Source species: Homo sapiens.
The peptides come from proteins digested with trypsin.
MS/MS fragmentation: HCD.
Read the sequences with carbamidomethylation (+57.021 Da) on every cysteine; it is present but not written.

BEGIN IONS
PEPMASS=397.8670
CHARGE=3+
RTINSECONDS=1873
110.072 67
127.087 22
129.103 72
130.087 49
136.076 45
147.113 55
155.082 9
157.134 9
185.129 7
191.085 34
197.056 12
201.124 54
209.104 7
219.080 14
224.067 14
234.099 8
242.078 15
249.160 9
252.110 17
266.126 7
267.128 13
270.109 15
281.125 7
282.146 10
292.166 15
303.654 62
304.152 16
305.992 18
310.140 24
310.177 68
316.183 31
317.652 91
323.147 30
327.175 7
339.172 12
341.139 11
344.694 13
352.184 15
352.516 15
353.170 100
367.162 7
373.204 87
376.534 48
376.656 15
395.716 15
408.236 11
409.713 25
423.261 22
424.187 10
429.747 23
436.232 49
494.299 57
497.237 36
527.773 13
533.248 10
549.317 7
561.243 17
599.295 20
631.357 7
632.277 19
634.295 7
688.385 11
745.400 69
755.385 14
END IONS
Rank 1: M(ox)ADIGGHAIYK
Certainty: 0.99
Alternatives: none found
Modifications: oxidation on M1 | Formula: C52H82N14O16S | Monoisotopic mass: 1190.5754 Da | Precursor mass error: +3.2 ppm | Intensity explained: 53% | Backbone bonds with an ion: 9 of 10 | Protein: Polyphosphoinositide phosphatase (FIG4, Q92562) | Protein positions: 116-126 | Taxon: Homo sapiens | Residues whose order the peaks leave open: M1-A2
Fragment assignments: 110.072 [imm H]; 129.103 [y1-H2O]; 130.087 [y1-NH3]; 136.076 [imm Y]; 147.113 [y1]; 155.082 [b2-CH4SO]; 191.085 [a2]; 219.080 [b2]; 252.110 [internal GGH]; 266.126 [internal GHA]; 270.109 [b3-CH4SO]; 292.166 [y2-H2O]; 310.177 [y2]; 316.183 [y5++]; 323.147 [internal GGHA]; 344.694 [y6++]; 373.204 [y7++]; 376.534 [parent-CH4SO+++]; 423.261 [y3]; 429.747 [y8++]; 494.299 [y4]; 497.237 [b6-CH4SO]; 631.357 [y5]; 634.295 [b7-CH4SO]; 688.385 [y6]; 745.400 [y7]